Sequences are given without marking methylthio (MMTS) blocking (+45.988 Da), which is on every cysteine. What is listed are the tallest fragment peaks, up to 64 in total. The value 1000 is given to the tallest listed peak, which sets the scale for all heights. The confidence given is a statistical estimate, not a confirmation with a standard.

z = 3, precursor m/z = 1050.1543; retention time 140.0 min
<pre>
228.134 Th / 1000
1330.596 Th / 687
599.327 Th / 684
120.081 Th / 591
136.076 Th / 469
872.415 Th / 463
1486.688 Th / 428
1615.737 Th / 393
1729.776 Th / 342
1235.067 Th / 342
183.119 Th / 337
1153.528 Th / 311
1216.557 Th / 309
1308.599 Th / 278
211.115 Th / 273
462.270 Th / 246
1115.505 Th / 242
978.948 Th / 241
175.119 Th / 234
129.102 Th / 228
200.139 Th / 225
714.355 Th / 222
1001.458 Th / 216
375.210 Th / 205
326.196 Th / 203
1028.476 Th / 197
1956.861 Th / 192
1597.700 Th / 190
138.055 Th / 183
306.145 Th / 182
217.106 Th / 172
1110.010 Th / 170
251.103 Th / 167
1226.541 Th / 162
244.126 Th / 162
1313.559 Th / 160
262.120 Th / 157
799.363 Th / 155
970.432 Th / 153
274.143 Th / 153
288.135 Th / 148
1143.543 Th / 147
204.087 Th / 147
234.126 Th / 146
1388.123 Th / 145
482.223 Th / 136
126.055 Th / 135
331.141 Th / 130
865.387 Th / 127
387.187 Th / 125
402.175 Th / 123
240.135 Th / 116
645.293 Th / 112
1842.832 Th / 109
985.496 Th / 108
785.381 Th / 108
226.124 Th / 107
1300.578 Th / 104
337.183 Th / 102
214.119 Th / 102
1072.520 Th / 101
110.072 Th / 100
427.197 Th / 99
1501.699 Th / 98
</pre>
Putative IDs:
* LNFSAFYSYVNLDQGVNTNESADHSTVR, probability 0.99
Mods: none
Formula: C137H202N38O48
Monoisotopic mass: 3147.4534 Da
Error: -3.9 ppm
Intensity explained: 69%
Bond coverage: 21 of 27
Protein match: Major outer membrane protein (porA, P80672)
Residues whose order the peaks leave open: L1-N2, S4-A5, D13-Q14, G15-V16, S25-V27
Ions assigned: H immonium = 110.072 | F immonium = 120.081 | Y immonium = 136.076 | y1 = 175.119 | a2 = 200.139 | int. VN = 214.119 | b2 = 228.134 | int. YS = 251.103 | int. NF = 262.120 | int. FSA-H2O = 288.135 | int. FSA = 306.145 | b3 = 375.210 | y4 = 462.270 | y5 = 599.327 | y6 = 714.355 | y7 = 785.381 | y15-NH3++ = 799.363 | y16++ = 865.387 | y8 = 872.415 | y18-NH3++ = 970.432 | y18++ = 978.948 | y9 = 1001.458 | y19++ = 1028.476 | y20++ = 1110.010 | y10 = 1115.505 | y21++ = 1153.528 | y11 = 1216.557 | y22-NH3++ = 1226.541 | y22++ = 1235.067 | y23++ = 1308.599 | y12-NH3 = 1313.559 | y12 = 1330.596 | y14 = 1486.688 | y15-NH3 = 1597.700 | y16 = 1729.776 | y17 = 1842.832

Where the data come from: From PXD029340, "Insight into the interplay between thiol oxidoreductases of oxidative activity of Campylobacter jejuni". Species: Campylobacter jejuni subsp. jejuni 81116. The study characterises the oxidative Dsb disulfide-bond system of Campylobacter jejuni, combining structural and biochemical work on two monomeric DsbA proteins. Comparative proteomics of periplasmic extracts compared wild-type cells with a double mutant lacking DsbA1 and C8J_1298, with three biological replicates each, to identify Dsb substrates. Experimental condition: strain: 81116; genome: CP000814; material: cells; extract: periplasmic proteins (osmotic shock, TCA precipitation); medium: BHI with 5% fetal bovine serum; time: 16-18 h; setting: microaerobic, 37 °C. The sample was digested using trypsin. Acquired on Q Exactive.